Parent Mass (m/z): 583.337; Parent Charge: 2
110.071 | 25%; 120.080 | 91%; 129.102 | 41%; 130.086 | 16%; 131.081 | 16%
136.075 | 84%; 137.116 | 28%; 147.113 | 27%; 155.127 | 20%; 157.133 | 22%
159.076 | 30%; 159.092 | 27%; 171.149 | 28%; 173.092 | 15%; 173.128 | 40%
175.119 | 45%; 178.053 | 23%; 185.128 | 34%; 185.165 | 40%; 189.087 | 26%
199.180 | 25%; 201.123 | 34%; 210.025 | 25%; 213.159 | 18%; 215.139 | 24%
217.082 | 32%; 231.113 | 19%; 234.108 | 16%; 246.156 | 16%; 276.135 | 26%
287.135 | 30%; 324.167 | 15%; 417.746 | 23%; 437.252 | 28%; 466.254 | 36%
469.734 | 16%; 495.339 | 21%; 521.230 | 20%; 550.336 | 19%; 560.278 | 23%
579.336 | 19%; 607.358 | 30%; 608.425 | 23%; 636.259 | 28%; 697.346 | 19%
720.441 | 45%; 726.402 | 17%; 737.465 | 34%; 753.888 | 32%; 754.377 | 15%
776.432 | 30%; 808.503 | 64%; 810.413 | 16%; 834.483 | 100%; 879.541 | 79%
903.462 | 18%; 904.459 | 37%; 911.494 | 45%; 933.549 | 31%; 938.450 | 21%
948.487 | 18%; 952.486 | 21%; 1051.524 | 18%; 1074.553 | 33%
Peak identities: {"a2": 131.08, "y1-H2O": 137.12, "y1": 155.13, "b2": 159.08, "b3": 287.14, "y5": 495.34, "y6": 608.43, "y7-NH3": 720.44, "y7": 737.47, "y8": 808.50, "y9": 879.54}
Call: TGQAAELGGLLK[Label:13C(6)15N(2)] [0.99]
Mods: a heavy SILAC label on K12
Formula: C44[13C]6H88N12[15N]2O17
Intensity explained: 20%
Backbone bonds with an ion: 7 of 11
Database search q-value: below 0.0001
Measured neutral mass: 1164.659 Da

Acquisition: This one is from Homo sapiens. Conditions of this sample: strain: PC-3; material: cells; extract: streptavidin pull-down of APEX-biotinylated proteins; silac mix: light empty-vector APEX control and heavy APEX-G3BP1. Protease used: trypsin. The spectra come from Orbitrap Fusion Lumos, and fragmentation was by HCD.